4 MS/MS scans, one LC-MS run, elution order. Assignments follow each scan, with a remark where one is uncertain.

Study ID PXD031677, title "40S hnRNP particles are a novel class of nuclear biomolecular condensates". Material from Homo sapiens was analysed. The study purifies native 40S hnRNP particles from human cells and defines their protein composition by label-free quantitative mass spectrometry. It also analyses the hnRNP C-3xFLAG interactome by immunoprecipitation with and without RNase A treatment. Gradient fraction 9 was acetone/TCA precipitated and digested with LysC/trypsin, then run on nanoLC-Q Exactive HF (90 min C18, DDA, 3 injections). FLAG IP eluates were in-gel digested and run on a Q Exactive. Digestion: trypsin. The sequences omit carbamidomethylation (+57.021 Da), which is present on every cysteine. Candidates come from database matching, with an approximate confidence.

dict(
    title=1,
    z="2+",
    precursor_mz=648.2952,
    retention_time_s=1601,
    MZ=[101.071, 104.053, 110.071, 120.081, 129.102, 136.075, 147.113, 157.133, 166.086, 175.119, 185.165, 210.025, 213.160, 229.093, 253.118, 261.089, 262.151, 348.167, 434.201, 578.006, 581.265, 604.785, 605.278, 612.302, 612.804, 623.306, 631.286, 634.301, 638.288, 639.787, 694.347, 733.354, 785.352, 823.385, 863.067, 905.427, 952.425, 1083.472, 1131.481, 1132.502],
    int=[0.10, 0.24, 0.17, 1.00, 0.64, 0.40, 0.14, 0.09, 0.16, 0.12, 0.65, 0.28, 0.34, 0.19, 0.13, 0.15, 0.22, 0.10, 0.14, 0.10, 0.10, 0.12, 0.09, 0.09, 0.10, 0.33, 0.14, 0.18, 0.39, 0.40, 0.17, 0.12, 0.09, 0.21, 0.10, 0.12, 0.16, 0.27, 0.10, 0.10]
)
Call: no confident match
Neutral mass: 1294.576 Da

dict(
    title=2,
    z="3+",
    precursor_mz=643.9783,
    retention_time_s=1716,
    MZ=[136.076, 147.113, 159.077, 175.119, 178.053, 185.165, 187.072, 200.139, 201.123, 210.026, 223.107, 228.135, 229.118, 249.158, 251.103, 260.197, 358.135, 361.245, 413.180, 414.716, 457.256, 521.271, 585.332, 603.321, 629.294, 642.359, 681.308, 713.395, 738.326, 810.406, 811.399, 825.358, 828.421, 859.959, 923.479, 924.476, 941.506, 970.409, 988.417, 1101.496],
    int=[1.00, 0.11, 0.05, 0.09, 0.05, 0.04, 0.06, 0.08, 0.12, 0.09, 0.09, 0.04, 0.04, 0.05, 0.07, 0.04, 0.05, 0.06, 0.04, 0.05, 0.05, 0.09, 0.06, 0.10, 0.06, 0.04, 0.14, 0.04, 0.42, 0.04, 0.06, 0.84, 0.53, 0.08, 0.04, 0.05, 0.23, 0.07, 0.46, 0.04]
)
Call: no confident match
Neutral mass: 1928.913 Da
Part of the spectrum fits: AKASLNGADIYSGCCTLK (3+, m/z 643.64): y1 147.113, b2 200.139, y2 260.197, y3 361.245, y4 521.271, b6 585.332, b7 642.359, y5 681.308, b8 713.395, y6 738.326, y7 825.358, b9 828.421, b10 941.506, y8 988.417

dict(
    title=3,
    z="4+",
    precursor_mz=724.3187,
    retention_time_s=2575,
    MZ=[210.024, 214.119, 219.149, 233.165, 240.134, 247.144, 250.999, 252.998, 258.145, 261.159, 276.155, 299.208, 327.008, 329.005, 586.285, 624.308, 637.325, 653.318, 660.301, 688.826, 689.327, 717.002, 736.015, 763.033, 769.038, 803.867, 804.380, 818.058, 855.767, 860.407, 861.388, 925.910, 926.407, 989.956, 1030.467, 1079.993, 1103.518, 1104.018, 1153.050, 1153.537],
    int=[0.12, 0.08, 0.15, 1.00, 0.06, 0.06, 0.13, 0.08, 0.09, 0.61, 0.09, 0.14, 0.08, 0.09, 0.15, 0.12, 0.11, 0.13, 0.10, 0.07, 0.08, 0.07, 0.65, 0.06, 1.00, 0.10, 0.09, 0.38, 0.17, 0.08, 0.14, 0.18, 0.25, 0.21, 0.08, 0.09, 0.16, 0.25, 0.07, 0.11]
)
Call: unassigned
Neutral mass: 2893.246 Da

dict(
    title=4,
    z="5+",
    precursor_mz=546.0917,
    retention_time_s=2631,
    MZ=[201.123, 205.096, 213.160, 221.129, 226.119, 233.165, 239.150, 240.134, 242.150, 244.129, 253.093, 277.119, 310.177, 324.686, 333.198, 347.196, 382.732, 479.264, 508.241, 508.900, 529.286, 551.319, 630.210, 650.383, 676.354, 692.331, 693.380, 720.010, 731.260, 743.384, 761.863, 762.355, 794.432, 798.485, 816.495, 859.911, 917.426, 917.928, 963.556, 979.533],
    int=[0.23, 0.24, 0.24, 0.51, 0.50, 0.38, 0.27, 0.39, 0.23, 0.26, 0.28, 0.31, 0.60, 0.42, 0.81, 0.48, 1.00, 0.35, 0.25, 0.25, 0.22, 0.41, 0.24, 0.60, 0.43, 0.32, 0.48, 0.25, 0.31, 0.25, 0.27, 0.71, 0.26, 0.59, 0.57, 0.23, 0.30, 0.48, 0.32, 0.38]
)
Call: unidentified
Neutral mass: 2725.422 Da